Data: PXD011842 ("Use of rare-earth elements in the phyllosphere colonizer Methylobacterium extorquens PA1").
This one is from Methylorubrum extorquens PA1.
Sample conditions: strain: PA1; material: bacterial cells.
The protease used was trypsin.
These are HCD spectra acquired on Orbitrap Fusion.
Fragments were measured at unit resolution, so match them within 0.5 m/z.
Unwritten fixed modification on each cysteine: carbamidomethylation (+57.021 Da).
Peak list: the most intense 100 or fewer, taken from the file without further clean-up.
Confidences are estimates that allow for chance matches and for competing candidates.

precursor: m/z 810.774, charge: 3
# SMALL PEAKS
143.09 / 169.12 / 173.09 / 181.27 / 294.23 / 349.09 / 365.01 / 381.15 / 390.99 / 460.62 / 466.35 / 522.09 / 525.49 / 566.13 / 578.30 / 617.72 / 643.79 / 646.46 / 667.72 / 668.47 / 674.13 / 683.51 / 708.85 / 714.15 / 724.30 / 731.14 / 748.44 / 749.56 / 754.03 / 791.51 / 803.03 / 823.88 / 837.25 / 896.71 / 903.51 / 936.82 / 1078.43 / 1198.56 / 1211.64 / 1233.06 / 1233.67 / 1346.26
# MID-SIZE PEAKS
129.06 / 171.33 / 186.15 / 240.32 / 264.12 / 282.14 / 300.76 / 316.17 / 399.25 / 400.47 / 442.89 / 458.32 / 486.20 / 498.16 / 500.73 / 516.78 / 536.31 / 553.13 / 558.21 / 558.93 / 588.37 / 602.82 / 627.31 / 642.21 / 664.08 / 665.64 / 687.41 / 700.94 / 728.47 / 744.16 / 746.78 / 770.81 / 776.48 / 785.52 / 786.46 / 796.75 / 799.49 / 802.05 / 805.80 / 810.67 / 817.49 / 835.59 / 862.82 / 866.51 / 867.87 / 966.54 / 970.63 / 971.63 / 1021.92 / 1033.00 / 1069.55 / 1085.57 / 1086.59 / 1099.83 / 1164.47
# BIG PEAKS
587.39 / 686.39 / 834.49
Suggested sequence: YGKPAFGLPTTVIDGQVVPVSER - 0.99
Chemical formula: C111H176N28O33 | Calculated monoisotopic mass: 2429.2955 Da | Matched intensity: 37% | Cleavages seen: 10 of 22 | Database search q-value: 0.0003
Peak identities:
* 587.39 = y5
* 294.23 = y5^2
* 686.39 = y6 +V
* 785.52 = y7 +V
* 970.63 = y9 +GQ
* 1085.57 = y10 +D
* 1198.56 = y11 +I
* 349.09 = b3 +YGK
* 834.49 = b8
* 466.35 = b9^2 +P
* 516.78 = b10^2 +T
* 731.14 = b14^2
* 646.46 = b6-18
* 817.49 = b8-17
* 903.51 = a9
* 588.37 = y5 iso1
* 687.41 = y6 iso1
* 786.46 = y7 iso1
* 835.59 = b8 iso1
* 1086.59 = y10 iso1